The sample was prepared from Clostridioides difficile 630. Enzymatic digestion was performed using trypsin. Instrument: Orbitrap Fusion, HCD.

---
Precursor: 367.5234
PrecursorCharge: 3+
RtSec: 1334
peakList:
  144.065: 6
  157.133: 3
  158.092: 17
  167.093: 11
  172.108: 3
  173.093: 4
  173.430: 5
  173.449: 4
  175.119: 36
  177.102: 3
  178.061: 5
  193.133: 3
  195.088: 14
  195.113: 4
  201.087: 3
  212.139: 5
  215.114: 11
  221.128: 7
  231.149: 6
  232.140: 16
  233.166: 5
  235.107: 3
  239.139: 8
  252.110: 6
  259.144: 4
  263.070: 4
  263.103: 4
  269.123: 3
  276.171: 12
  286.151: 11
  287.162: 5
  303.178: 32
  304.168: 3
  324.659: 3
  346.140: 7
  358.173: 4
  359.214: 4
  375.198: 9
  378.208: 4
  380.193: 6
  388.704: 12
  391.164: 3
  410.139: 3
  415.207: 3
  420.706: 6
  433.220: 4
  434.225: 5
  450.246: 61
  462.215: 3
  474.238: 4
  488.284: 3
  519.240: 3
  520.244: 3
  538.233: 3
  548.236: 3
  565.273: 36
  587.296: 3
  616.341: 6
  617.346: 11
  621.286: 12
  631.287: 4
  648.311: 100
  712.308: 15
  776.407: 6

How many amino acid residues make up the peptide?
The peptide is 9 residues long.

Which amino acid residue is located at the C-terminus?
R, arginine.

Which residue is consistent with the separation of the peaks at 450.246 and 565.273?
The gap is 115.027, which matches aspartate (D), residue mass 115.027.

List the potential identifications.
IFKM(+15.99)DFAGR - confident, 99%

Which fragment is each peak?
158.092 y1-NH3, 175.119 y1, 215.114 y2-NH3, 232.140 y2, 233.166 a2, 235.107 int(DF-CO), 263.070 int(M(+15.99)D), 263.103 int(DF), 276.171 int(FK), 286.151 y3-NH3, 303.178 y3, 388.704 y7-CH4SO^2, 391.164 int(KM(+15.99)D), 410.139 int(M(+15.99)DF), 420.706 y7^2, 433.220 y4-NH3, 450.246 y4, 538.233 int(FKM(+15.99)D), 565.273 y5, 648.311 y6-CH4SO, 712.308 y6, 776.407 y7-CH4SO

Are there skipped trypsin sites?
Number missed: 1, directly after K3.

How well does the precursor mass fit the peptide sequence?
Calculation gives m/z 367.5234, hence an error of -0.1 ppm.